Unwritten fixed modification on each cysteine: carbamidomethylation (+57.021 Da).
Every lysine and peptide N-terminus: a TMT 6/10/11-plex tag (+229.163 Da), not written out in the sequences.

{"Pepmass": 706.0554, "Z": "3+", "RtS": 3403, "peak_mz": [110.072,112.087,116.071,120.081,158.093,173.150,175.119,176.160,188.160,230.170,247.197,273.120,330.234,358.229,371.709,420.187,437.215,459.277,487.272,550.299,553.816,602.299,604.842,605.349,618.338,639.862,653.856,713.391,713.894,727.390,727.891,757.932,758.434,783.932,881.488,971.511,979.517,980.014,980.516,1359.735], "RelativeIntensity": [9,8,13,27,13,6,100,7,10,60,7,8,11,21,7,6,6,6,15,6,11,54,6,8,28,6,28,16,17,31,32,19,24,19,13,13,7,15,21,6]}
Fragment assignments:
175.119 y1
437.215 y3
550.299 y4
881.488 y7
757.932 y10++
358.229 b1
487.272 b2
602.299 b3
553.816 b5++
618.338 b6++
653.856 b7++
727.390 b8++
783.932 b9++
158.093 y1-NH3
273.120 y2-NH3
420.187 y3-NH3
330.234 a1
459.277 a2
112.087 Imm-R-NH3
120.081 Imm-F
230.170 whole tag
727.891 b8++ isotope
758.434 y10++ isotope
Interpretation: QEDFKEAFLLFDR
Match confidence: 0.99
Modified residues: only the fixed ones; Formula: C93[13C]8H152N20[15N]2O27; Theoretical neutral mass: 2115.1406 Da; Precursor error: +1.8 ppm; Explained intensity: 76%; Bond coverage: 10 of 12; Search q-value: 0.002; Organism: Mus musculus; Observed mass: 2115.144 Da; Termini: one end was not made by the enzyme

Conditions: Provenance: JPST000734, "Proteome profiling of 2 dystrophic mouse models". This one is from Mus musculus. Experimental condition: strain: C57BL/6 background; material: tibialis anterior muscle; health: mixed: healthy and Duchenne muscular dystrophy models; time: 16 weeks of age; multiplexed genotypes: wild type, mdx, mdx52 (3 mice each); fraction: IEF fraction 35. Protease: trypsin. Tandem mass spectra were obtained on Q Exactive by means of HCD fragmentation.